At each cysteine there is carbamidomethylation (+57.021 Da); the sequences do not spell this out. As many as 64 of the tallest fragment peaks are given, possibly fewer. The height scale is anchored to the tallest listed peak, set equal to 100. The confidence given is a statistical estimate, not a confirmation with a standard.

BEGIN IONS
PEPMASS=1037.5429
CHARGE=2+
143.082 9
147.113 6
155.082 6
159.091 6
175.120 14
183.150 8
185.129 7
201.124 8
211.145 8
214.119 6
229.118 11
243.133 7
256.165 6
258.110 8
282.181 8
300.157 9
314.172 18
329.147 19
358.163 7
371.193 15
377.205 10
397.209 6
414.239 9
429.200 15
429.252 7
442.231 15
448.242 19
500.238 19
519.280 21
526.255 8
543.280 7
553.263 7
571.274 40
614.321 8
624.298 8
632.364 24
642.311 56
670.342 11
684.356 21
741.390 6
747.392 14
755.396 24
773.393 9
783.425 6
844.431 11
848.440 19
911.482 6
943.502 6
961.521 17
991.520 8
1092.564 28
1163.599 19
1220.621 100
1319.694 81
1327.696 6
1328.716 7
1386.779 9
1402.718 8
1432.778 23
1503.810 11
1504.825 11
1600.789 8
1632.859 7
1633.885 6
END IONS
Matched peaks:
1220.621 y12
1319.694 y13
642.311 b7
571.274 b6
1092.564 y10
755.396 b8
632.364 y6
1432.778 y14
519.280 y5
448.242 y4
329.147 b4
848.440 y8
1163.599 y11
314.172 LEA internal
961.521 y9
429.200 ADLE internal
371.193 AADL internal
442.231 b5
747.392 y7
1504.825 y15 M+1
1503.810 y15
229.118 DL internal
377.205 y3
300.157 ADL internal
414.239 a5
143.082 b2
258.110 AAD internal
614.321 a7
201.124 DL-CO internal
624.298 b7-H2O
358.163 DLE internal
185.129 AI internal
553.263 b6-H2O
243.133 LE internal
1632.859 y16
543.280 a6
1327.696 b14
147.113 y1
256.165 LAA internal
911.482 b10
214.119 b3
Potential peptides:
1) AAADLEAIVGAMLTDLAATEK - very high, 99%
Modified residues: none; Calculated monoisotopic mass: 2073.0664 Da; Share of listed intensity explained: 78%; Bonds covered: 18 of 20; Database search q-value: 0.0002; Protein: Acyl-CoA dehydrogenase (mmgC10, A0ABY3Z2E0); Location: 498-518; Organism: Streptomyces rimosus; Precursor neutral mass: 2073.071 Da; Order not fixed by the main ion series: T19-E20

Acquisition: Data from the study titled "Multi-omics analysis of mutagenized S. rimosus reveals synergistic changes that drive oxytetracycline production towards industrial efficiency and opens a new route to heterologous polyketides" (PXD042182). The biological source of the sample is Streptomyces rimosus subsp. rimosus. Sample details: material: cells. The proteins were cleaved with trypsin. Instrument = Q Exactive HF. Where isotope peaks gave a fragment's charge, it was converted to its singly charged m/z.